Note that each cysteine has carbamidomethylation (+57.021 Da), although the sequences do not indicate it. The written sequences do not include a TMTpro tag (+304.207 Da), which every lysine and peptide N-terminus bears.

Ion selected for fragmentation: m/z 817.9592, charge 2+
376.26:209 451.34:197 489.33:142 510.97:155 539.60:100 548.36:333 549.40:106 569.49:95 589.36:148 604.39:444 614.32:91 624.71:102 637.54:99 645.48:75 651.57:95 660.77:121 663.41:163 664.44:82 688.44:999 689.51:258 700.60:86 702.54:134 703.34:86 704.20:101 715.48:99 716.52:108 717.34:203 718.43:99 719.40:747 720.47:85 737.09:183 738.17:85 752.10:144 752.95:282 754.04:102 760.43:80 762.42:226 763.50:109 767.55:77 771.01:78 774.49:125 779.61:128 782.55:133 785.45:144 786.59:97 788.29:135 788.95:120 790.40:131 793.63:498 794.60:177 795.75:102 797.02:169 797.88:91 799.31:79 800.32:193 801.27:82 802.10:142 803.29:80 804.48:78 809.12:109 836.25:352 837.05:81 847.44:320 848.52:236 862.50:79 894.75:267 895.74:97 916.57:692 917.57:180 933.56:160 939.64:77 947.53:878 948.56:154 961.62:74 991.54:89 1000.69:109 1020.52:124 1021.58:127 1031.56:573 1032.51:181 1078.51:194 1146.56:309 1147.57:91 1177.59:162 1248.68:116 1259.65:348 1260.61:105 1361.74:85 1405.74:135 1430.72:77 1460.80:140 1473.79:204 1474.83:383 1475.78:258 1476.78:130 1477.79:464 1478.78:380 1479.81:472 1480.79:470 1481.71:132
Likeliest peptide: ALDDLDMVAIVR (99%)
Chemical formula: C65[13C]7H124N16[15N]2O22S | Mass error: +0.3 ppm | Intensity explained: 38% | Bonds covered: 10 of 11 | Protein match: X-ray repair cross-complementing protein 5 (XRCC5, P13010) | Position in protein: 383-394 | Measured neutral mass: 1633.904 Da | Specificity: one end was not made by the enzyme
Matched peaks:
| m/z | ion |
|---|---|
| 376.26 | b1 |
| 489.33 | b2 |
| 604.39 | b3 |
| 688.44 | y6 |
| 689.51 | y6 isotope |
| 719.40 | b4 |
| 720.47 | b4 isotope |
| 785.45 | y7-H2O |
| 809.12 | precursor-H2O 2+ |
| 916.57 | y8 |
| 917.57 | y8 isotope |
| 947.53 | b6 |
| 948.56 | b6 isotope |
| 1031.56 | y9 |
| 1032.51 | y9 isotope |
| 1078.51 | b7 |
| 1146.56 | y10 |
| 1147.57 | y10 isotope |
| 1177.59 | b8 |
| 1248.68 | b9 |
| 1259.65 | y11 |
| 1260.61 | y11 isotope |
| 1361.74 | b10 |
| 1460.80 | b11 |

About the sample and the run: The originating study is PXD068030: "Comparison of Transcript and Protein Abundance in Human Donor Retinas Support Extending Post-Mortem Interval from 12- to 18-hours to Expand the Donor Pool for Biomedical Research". The origin of the sample is Homo sapiens. Protease used: trypsin. Acquisition details: instrument Orbitrap Eclipse, fragmentation CID. Expect fragment mass errors of up to 0.5 m/z.